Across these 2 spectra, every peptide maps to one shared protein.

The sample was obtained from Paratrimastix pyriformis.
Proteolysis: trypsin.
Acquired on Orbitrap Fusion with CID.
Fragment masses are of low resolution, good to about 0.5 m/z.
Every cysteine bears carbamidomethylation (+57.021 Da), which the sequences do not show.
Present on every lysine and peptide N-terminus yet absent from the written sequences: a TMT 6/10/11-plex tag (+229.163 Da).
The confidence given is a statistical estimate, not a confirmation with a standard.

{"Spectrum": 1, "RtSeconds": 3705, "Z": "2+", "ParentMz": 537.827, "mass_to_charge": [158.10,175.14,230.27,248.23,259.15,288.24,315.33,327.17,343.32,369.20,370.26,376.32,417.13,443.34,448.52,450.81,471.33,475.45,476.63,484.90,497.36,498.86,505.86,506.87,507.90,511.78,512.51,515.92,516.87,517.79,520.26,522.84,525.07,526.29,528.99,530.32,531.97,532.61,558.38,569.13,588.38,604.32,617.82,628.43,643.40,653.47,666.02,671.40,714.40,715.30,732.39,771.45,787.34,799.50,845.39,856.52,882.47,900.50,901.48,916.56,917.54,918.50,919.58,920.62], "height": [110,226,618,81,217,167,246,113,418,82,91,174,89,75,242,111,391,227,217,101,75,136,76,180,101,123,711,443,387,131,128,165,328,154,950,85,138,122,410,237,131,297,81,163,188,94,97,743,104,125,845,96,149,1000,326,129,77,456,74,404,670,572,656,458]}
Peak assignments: 158.10 -> y1-NH3 | 175.14 -> y1 | 259.15 -> y2-NH3 or y4(2+) | 315.33 -> a1 | 343.32 -> b1 | 443.34 -> a2 | 471.33 -> b2 | 528.99 -> parent-H2O(2+) | 530.32 -> a3 | 558.38 -> b3 | 604.32 -> y5 | 643.40 -> a4 | 653.47 -> b4-H2O | 671.40 -> b4 | 714.40 -> y6-H2O | 732.39 -> y6 | 771.45 -> a5 | 799.50 -> b5 | 882.47 -> b6-H2O | 900.50 -> b6 | 901.48 -> b6 M+1
Potential peptides:
* LQSLQTR (firm, 98%)

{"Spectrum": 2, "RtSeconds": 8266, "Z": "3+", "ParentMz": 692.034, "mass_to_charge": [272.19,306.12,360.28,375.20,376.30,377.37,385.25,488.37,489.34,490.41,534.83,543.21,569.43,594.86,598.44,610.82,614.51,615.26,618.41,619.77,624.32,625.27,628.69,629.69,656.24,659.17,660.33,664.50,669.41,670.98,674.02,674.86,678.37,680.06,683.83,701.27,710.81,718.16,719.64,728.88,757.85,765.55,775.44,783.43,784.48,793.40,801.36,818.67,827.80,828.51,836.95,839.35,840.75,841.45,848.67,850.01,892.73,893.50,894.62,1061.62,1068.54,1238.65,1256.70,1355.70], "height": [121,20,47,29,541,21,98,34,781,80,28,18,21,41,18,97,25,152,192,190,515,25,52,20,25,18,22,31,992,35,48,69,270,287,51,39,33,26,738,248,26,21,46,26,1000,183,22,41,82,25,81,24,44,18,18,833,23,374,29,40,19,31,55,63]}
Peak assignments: 360.28 -> y4(2+) | 376.30 -> y1 | 377.37 -> y1 M+1 | 489.34 -> y2 | 490.41 -> y2 M+1 | 534.83 -> b6(2+) | 569.43 -> b7-H2O(2+) | 618.41 -> y3 | 619.77 -> b8-H2O(2+) | 669.41 -> b9-H2O(2+) | 678.37 -> b9(2+) | 719.64 -> y4 | 728.88 -> b10(2+) | 784.48 -> b11-H2O(2+) | 793.40 -> b11(2+) | 818.67 -> y5 | 839.35 -> b4 | 850.01 -> b12(2+) | 1068.54 -> b6 | 1238.65 -> b8-H2O | 1256.70 -> b8 | 1355.70 -> b9
Potential peptides:
* WFEFNDSTVTEIK (firm, 99%)

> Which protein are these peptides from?
Ubiquitin carboxyl-terminal hydrolase 47 (PAPYR_2406, A0ABQ8UQC4).

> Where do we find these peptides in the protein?
LQSLQTR (242-248), WFEFNDSTVTEIK (695-707).

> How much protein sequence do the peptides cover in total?
Out of 1023 residues, 20; that is 2%.